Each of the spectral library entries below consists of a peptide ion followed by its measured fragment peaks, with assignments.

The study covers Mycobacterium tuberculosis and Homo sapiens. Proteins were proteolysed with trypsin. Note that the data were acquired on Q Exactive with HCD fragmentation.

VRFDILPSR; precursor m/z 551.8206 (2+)
[110.071, 32]
[112.087, 20] (Imm-R-NH3)
[115.086, 17]
[116.070, 12]
[120.081, 40] (Imm-F)
[127.086, 58]
[129.102, 49]
[130.086, 22]
[132.081, 16]
[136.075, 91]
[147.112, 31]
[157.133, 11]
[158.092, 19] (y1-NH3)
[159.091, 25]
[166.061, 11]
[169.133, 17]
[173.128, 15]
[175.118, 100] (y1)
[183.149, 12] (internal-LP-CO)
[185.089, 10]
[187.086, 21]
[197.128, 15]
[199.180, 52] (internal-IL-CO)
[201.122, 14]
[204.134, 36]
[211.142, 12] (internal-LP)
[227.175, 35] (internal-IL)
[235.119, 25]
[239.149, 69] (b2-NH3)
[245.124, 11] (y2-NH3)
[256.175, 19] (b2)
[258.161, 16]
[260.196, 12]
[272.135, 32]
[299.138, 9]
[342.175, 51] (y3-NH3)
[359.202, 31] (y3)
[400.255, 31]
[402.175, 10]
[446.287, 12]
[472.288, 18] (y4)
[493.774, 14] (y8-NH3^2+)
[501.245, 13] (b4-NH3)
[518.271, 78] (b4)
[531.306, 12]
[542.813, 25] (precursor-H2O^2+)
[561.270, 17]
[585.370, 80] (y5)
[613.324, 15]
[631.354, 42] (b5)
[674.356, 13]
[700.396, 23] (y6)
[716.447, 17] (a6)
[744.443, 50] (b6)
[761.388, 46]
[773.374, 14]
[830.487, 15]
[841.439, 22]
[847.465, 58] (y7)
[874.473, 31]
[900.531, 16] (a8)
[928.523, 11] (b8)
[946.531, 11]
[986.542, 15] (y8-NH3)
Match probability: 99%